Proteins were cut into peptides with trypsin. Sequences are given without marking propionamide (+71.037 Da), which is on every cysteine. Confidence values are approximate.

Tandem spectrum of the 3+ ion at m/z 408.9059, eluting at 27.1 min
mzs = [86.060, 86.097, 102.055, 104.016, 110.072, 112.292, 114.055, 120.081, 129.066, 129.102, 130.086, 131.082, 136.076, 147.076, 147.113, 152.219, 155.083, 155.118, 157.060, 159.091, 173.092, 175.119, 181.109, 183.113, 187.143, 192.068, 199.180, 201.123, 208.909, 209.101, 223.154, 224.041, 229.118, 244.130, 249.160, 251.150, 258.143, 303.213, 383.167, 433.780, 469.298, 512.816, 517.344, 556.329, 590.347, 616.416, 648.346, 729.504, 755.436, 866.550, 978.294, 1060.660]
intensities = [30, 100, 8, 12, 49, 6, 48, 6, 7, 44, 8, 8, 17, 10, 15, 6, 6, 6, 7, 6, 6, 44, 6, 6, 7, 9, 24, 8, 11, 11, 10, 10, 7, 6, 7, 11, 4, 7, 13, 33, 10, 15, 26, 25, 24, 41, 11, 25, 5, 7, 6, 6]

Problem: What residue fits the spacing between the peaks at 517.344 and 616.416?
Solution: A residue mass of 99.068, that of valine (V), matches the observed gap of 99.072.

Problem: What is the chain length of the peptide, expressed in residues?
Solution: 11 residues.

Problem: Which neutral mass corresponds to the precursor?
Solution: Using (m/z − 1.00728) × 3, the mass is 1223.696 Da.

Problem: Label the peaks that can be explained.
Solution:
| m/z | ion |
|---|---|
| 175.119 | y1 |
| 303.213 | y2 |
| 517.344 | y4 |
| 616.416 | y5 |
| 729.504 | y6 |
| 866.550 | y7 |
| 433.780 | y7(2+) |
| 469.298 | y8(2+) |
| 512.816 | y9(2+) |
| 556.329 | y10(2+) |
| 114.055 | b1 |
| 86.060 | a1 |
| 173.092 | a2 |
| 181.109 | int(AH-28) |
| 183.113 | int(VT-18) |
| 201.123 | int(VT) |
| 209.101 | int(AH) |
| 223.154 | int(HL-28) |
| 251.150 | int(HL) |
| 383.167 | int(SSAH) |
| 86.097 | imm L/I |
| 110.072 | imm H |

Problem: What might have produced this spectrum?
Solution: [Acetyl]-ASSAHLVTIKR
Match confidence: confident

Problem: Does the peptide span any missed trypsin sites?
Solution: 1: after K10.